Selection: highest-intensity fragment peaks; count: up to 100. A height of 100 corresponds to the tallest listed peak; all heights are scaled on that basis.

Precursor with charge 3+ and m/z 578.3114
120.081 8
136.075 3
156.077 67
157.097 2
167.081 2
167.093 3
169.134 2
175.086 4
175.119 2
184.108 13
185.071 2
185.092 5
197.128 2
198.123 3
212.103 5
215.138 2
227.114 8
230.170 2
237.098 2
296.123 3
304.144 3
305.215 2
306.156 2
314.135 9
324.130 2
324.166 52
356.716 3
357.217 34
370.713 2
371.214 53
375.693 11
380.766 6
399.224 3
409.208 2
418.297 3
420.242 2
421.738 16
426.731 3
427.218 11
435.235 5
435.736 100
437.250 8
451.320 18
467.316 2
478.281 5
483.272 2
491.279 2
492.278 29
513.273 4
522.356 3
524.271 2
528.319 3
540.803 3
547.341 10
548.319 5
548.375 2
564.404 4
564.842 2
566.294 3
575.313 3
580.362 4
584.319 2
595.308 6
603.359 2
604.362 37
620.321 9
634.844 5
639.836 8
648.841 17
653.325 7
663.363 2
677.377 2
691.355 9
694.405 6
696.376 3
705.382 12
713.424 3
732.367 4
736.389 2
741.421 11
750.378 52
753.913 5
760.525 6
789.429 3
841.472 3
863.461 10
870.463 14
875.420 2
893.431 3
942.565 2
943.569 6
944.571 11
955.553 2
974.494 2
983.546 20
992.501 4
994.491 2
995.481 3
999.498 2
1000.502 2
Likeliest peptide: [+304.2071]-LEGHELPSELPAH [very high]
Molecular formula: C71[13C]7H122N18[15N]2O24
Calculated monoisotopic mass: 1731.9116 Da
Precursor error: +0.4 ppm
Intensity explained: 70%
Cleavages seen: 12 of 12
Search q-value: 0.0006
Species: Mus musculus
Neutral mass: 1731.912 Da
Termini: one end was not made by the enzyme
Order not fixed by the main ion series: none
Ion assignments: 156.077: y(1), 157.097: internal PS-CO, 167.081: internal PS-H2O, 185.092: internal PS, 227.114: y(2), 296.123: internal PSE-H2O, 305.215: cleaved tag, 306.156: y(3)-H2O, 314.135: internal PSE, 324.130: internal EGH, 324.166: y(3), 371.214: b(4)²⁺, 375.693: y(7)²⁺, 418.297: b(1), 426.731: b(5)-H2O²⁺, 427.218: internal ELPS, 435.736: b(5)²⁺, 437.250: y(4), 483.272: b(6)-H2O²⁺, 492.278: b(6)²⁺, 524.271: internal PSELP, 540.803: b(7)²⁺, 547.341: b(2), 566.294: y(5), 575.313: b(8)-H2O²⁺, 584.319: b(8)²⁺, 595.308: internal PSELPA, 604.362: b(3), 639.836: b(9)-H2O²⁺, 648.841: b(9)²⁺, 653.325: y(6), 696.376: b(10)-H2O²⁺, 705.382: b(10)²⁺, 713.424: a(4), 732.367: y(7)-H2O, 741.421: b(4), 750.378: y(7), 753.913: b(11)²⁺, 789.429: b(12)²⁺, 863.461: y(8), 870.463: b(5), 955.553: a(6), 974.494: y(9)-H2O, 983.546: b(6), 992.501: y(9)

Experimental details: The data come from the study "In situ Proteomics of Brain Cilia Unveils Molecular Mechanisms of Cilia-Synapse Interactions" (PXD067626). The biological material was derived from Mus musculus. Recorded for this sample: extract: streptavidin-enriched biotinylated proteins; fraction: fraction 4. The digesting enzyme was trypsin. Dissociation method: HCD.